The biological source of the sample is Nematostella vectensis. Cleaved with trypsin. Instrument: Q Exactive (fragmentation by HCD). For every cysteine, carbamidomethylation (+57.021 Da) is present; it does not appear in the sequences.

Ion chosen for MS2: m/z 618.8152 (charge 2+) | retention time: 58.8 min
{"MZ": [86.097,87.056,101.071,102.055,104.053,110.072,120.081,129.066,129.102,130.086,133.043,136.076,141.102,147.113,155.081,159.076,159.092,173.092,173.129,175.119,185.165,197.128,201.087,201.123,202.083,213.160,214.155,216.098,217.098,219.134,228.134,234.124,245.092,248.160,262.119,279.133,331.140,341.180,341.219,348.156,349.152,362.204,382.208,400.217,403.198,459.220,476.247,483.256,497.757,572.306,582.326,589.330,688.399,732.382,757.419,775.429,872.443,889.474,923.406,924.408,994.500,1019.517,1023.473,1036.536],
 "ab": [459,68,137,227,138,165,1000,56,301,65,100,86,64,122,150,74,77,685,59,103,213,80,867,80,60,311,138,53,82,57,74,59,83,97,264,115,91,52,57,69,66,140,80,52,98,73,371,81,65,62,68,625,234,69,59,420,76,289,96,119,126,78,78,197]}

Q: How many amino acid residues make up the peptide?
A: It contains 11 residues.

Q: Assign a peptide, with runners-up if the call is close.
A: {"AEFNSVINNTK": "almost certain, 99%"}

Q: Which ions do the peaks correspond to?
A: 147.113 y1, 248.160 y2, 362.204 y3, 476.247 y4, 589.330 y5, 688.399 y6, 775.429 y7, 889.474 y8, 1036.536 y9, 201.087 b2, 348.156 b3, 129.102 y1-18, 130.086 y1-17, 459.220 y4-17, 572.306 y5-17, 757.419 y7-18, 872.443 y8-17, 1019.517 y9-17, 173.092 a2, 185.165 internal VI-28, 202.083 internal NS, 213.160 internal VI, 216.098 internal NT, 228.134 internal IN, 234.124 internal FN-28, 262.119 internal FN, 331.140 internal FNS-18, 349.152 internal FNS, 86.097 imm. L/I, 87.056 imm. N, 102.055 imm. E, 120.081 imm. F

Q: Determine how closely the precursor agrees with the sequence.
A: Using the theoretical m/z of 618.8146, one obtains an error of +1.0 ppm.

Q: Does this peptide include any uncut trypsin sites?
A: Zero missed sites.

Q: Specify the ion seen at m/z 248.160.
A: The peak at m/z 248.160 belongs to y2, i.e. the last 2 residues (TK), charge 1+.